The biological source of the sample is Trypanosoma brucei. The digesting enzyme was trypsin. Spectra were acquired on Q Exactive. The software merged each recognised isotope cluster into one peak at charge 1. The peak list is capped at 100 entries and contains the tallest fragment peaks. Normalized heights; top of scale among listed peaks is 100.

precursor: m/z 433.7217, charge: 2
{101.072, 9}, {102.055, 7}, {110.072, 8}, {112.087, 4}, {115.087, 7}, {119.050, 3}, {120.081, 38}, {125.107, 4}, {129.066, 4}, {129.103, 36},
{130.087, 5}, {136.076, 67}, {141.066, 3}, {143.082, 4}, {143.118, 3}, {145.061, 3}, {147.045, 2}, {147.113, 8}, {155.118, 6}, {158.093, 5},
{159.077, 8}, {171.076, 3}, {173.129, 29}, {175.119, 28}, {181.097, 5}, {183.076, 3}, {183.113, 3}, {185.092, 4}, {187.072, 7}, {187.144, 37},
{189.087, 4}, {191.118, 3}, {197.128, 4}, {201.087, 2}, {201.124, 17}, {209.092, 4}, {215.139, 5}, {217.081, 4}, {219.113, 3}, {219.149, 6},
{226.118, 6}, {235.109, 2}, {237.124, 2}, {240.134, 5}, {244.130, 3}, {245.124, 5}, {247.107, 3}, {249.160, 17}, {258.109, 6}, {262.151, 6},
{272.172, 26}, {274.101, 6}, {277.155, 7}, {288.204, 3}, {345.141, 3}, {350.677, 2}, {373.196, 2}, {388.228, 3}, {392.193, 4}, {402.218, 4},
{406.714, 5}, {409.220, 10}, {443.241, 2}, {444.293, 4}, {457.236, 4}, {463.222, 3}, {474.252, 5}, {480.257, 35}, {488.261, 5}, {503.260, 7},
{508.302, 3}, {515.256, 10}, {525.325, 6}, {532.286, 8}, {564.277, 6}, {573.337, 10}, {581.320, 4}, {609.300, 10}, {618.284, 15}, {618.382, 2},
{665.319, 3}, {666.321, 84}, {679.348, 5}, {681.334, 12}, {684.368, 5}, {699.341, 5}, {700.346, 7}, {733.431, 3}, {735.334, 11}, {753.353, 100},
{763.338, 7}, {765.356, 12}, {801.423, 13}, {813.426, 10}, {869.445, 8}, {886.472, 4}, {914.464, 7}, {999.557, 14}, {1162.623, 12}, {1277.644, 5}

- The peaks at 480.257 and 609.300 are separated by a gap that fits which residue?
  The difference is 129.043, which corresponds to glutamate (E), residue mass 129.043.

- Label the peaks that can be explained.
  y1 (175.119); y2 (262.151); y3 (409.220); y4 (480.257); y5 (609.300); y6 (666.321); y7 (753.353); b2 (201.124); y1-NH3 (158.093); y2-NH3 (245.124); y3-NH3 (392.193); b2-H2O (183.113); b3-H2O (240.134); a2 (173.129); int GEA (258.109); int SGE (274.101); int SGEA (345.141); Imm-E (102.055); Imm-R-NH3 (112.087); Imm-F (120.081)

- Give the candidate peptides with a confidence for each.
  LSGEAFSR
How sure: secure